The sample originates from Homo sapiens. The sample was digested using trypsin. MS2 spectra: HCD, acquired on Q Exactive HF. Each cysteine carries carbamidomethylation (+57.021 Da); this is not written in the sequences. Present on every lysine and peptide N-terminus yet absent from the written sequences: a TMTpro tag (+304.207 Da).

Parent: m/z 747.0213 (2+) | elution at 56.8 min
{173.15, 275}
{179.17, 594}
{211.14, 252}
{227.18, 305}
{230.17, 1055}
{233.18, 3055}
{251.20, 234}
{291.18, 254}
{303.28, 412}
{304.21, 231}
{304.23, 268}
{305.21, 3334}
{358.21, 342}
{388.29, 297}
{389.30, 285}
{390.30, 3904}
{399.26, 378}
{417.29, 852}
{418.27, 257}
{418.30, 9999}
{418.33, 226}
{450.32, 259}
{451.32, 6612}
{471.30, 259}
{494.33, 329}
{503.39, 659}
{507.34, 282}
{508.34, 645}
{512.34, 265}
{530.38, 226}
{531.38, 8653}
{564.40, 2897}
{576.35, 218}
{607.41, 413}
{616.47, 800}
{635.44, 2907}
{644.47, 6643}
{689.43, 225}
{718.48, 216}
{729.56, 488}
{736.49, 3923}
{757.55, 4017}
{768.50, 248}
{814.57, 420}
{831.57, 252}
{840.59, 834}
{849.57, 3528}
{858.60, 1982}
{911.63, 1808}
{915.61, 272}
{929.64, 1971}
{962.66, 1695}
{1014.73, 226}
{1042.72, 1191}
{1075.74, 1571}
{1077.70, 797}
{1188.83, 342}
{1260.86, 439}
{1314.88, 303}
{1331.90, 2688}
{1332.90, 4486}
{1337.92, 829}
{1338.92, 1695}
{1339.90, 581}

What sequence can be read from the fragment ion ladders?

A neutral mass of 1492.028 Da follows from the precursor at m/z 747.0213 with charge 2+.

From the C-terminus, the y series, with water plus one proton (19.018) as its origin:
y1 451.32: +432.30 = K(+304.21)
y2 564.40: +113.08 = L/I
y3 635.44: +71.04 = A
y4 736.49: +101.05 = T
y5 849.57: +113.08 = L/I
y6 962.66: +113.09 = L/I
y7 1075.74: +113.08 = L/I
MH+ minus the last y ion: 417.30 = L/I with the terminal +304.21

Starting from a proton (1.007), the b series reads from the N-terminus:
b1 418.30: +417.29 = L/I with the terminal +304.21
b2 531.38: +113.08 = L/I
b3 644.47: +113.09 = L/I
b4 757.55: +113.08 = L/I
b5 858.60: +101.05 = T
b6 929.64: +71.04 = A
b7 1042.72: +113.08 = L/I
The last b ion falls 432.30 short of MH+ minus water, which corresponds to K(+304.21)

Match: LLILTAIK, calculated mass 1492.025 Da. Telling L from I takes more than these masses.

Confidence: 99%
Peak labels: 418.30 is b1, 531.38 is b2, 644.47 is b3, 451.32 is y1, 757.55 is b4, 736.49 is y4, 390.30 is a1, 849.57 is y5, 305.21 is cleaved tag, 635.44 is y3, 564.40 is y2, 858.60 is b5, 929.64 is b6, 911.63 is b6-H2O, 962.66 is y6, 1075.74 is y7, 1042.72 is b7, 840.59 is b5-H2O, 616.47 is a3, 503.39 is a2, 729.56 is a4, 399.26 is int. ILTA, 227.18 is int. LI, 831.57 is y5-H2O, 1014.73 is a7, 718.48 is y4-H2O